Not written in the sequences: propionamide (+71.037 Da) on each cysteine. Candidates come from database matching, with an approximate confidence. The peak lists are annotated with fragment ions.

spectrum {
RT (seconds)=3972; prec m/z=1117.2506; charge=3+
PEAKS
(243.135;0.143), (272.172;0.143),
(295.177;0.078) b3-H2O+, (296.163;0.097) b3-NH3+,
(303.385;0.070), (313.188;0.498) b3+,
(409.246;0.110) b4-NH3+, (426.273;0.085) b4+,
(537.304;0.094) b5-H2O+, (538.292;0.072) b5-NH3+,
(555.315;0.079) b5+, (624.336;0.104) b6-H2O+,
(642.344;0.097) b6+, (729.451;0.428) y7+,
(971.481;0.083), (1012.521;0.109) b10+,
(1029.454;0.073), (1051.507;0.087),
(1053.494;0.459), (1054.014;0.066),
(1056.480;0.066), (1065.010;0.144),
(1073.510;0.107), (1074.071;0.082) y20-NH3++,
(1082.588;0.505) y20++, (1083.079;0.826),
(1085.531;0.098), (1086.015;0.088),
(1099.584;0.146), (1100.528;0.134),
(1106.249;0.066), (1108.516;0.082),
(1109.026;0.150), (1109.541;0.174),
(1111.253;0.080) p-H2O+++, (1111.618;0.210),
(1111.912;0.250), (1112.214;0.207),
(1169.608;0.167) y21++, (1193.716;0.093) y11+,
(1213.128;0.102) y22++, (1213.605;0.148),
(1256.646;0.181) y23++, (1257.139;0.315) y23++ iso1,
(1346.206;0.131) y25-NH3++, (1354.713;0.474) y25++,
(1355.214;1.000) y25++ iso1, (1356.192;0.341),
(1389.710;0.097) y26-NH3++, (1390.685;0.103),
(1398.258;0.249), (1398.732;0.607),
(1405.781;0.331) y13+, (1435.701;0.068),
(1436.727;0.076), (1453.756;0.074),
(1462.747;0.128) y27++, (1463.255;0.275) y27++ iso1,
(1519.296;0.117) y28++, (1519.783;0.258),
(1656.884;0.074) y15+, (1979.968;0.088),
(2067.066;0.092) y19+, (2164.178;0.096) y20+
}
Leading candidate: QAILESPVSSCPPELANHPDAQHKPGTILTK [0.90]
Molecular formula: C146H237N41O47S; Backbone bonds with an ion: 13 of 30; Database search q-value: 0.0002; Neutral mass: 3348.730 Da; Order taken from the database: Q1-I3, P7-V8, P13-A16, N17-H18, P19-D20, A21-K24, P25-K31

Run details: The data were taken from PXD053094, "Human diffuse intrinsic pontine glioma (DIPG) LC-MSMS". Source organism: Homo sapiens. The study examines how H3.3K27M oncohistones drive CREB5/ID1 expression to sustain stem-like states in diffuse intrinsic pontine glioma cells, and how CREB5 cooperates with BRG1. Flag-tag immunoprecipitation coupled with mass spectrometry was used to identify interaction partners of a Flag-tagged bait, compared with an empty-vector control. Recorded for this sample: material: anti-Flag immunoprecipitate from whole-cell lysate; extract: Flag affinity pull-down, SDS-PAGE gel bands. Enzyme used for proteolysis: trypsin. Peptides were fragmented with HCD and the spectra were recorded on Q Exactive HF.